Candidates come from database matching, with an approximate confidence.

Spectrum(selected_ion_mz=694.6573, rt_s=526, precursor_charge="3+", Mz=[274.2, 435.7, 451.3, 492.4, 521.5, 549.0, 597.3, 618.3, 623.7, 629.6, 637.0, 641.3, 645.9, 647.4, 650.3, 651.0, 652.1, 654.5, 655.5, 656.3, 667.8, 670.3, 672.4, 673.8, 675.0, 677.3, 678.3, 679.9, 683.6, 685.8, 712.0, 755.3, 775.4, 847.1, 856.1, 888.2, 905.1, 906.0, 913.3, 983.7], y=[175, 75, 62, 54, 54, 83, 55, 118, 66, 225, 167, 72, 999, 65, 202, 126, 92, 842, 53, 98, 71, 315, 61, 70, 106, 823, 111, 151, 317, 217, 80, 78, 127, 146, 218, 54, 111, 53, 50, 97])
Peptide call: [+304.2071]-TS[+79.9663]SDPNLNNHSQEVR (possible, 45%); or [+304.2071]-TSS[+79.9663]DPNLNNHSQEVR (unlikely, 35%); or [+304.2071]-T[+79.9663]SSDPNLNNHSQEVR (unlikely, 15%)
Protein: Phosphatidylinositol-3,5-bisphosphate 3-phosphatase MTMR4 (Mtmr4, Q91XS1) | Residues: 627-641 | Protein's organism: Mus musculus | Neutral mass: 2080.950 Da
Marked peaks (best match): [(274.2, "y2"), (492.4, "y8²⁺"), (549.0, "y9²⁺"), (618.3, "y5"), (654.5, "y11²⁺"), (677.3, "b4-H3PO4"), (678.3, "b4-H3PO4 iso1"), (683.6, "b10-H3PO4²⁺"), (712.0, "y12²⁺"), (775.4, "b4"), (856.1, "b13-H3PO4²⁺"), (905.1, "b13²⁺")]

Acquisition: Origin (species): Mus musculus. The sample: strain: Collaborative Cross strains (mixed in multiplex); material: kidney; treatment: fasted 6 hours; extract: Fe-NTA phosphopeptide enrichment; multiplexed samples: male and female mice of 58 Collaborative Cross strains plus pooled reference. Digestion protease: trypsin. Spectra were acquired by CID fragmentation. MS2 resolution: low (0.5 m/z tolerance).